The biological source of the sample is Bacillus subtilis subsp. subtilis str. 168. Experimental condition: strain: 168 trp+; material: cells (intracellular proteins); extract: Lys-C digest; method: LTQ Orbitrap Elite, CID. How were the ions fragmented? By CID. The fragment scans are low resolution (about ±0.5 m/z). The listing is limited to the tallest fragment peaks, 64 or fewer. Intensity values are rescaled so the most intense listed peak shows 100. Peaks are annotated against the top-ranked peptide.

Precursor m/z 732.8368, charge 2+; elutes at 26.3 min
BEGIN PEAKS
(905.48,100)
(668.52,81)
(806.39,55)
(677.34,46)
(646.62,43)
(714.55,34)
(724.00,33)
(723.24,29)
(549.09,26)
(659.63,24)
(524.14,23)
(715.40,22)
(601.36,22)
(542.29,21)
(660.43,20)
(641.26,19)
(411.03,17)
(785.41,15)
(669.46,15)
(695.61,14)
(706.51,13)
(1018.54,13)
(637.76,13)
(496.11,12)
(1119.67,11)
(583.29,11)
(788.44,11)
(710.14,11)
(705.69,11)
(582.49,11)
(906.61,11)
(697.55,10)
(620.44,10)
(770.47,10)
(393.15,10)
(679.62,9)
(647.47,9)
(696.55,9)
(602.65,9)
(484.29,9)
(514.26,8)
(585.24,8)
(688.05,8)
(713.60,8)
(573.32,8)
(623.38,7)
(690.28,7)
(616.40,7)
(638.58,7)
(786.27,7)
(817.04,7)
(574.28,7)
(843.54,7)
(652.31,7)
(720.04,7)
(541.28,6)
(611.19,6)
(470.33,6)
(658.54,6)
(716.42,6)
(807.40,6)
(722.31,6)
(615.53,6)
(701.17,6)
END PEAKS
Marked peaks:
542.29: b5-H2O
620.44: y6
641.26: b6-H2O
668.52: y13 2+
677.34: y7
724.00: precursor-H2O 2+
770.47: b7-H2O
788.44: b7
806.39: y8
807.40: y8 isotope
905.48: y9
906.61: y9 isotope
1018.54: y10
1119.67: y11
Leading candidate: EN[+0.9840]TTIVEGAGETDK (probable, 95%)
Formula: C59H97N15O28
Mass error: -2.5 ppm
Intensity explained: 41%
Cleavages seen: 7 of 13
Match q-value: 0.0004
Source protein: Chaperonin GroEL (groEL, P28598)
Organism: Bacillus subtilis
Measured neutral mass: 1463.659 Da
Residues whose order the peaks leave open: N2-T3, A9-K14